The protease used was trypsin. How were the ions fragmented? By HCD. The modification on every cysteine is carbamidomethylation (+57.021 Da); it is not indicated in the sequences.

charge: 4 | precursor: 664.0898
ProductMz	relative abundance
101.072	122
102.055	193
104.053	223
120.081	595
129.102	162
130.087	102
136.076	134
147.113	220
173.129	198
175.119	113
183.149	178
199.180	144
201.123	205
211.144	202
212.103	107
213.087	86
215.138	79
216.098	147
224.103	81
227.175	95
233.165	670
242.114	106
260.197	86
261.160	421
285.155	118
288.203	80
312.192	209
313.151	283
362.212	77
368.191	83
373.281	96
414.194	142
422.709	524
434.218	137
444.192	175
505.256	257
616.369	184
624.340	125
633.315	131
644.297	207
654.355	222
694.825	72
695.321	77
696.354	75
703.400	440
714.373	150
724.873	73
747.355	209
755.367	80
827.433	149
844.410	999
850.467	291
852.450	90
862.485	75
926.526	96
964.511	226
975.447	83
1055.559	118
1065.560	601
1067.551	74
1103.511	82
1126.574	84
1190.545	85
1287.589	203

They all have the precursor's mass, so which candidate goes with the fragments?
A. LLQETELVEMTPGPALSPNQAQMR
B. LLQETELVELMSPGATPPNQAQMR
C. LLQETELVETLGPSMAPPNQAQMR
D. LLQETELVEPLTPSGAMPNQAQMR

D.

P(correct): 99%
Annotated peaks: 101.072 (imm(Q)) | 102.055 (imm(E)) | 104.053 (imm(M)) | 175.119 (y1) | 199.180 (a2) | 216.098 (int SGA) | 224.103 (int PSG-H2O) | 227.175 (b2) | 242.114 (int PSG) | 312.192 (int PLT) | 313.151 (int PSGA) | 414.194 (y7-NH3++) | 422.709 (y7++) | 434.218 (y3) | 444.192 (int PSGAM) | 505.256 (y4) | 633.315 (y5) | 644.297 (y12++) | 694.825 (y13++) | 695.321 (y13++ iso1) | 696.354 (b6-H2O) | 714.373 (b6) | 747.355 (y6) | 844.410 (y7) | 926.526 (b8) | 975.447 (y8) | 1055.559 (b9) | 1103.511 (y10) | 1190.545 (y11) | 1287.589 (y12)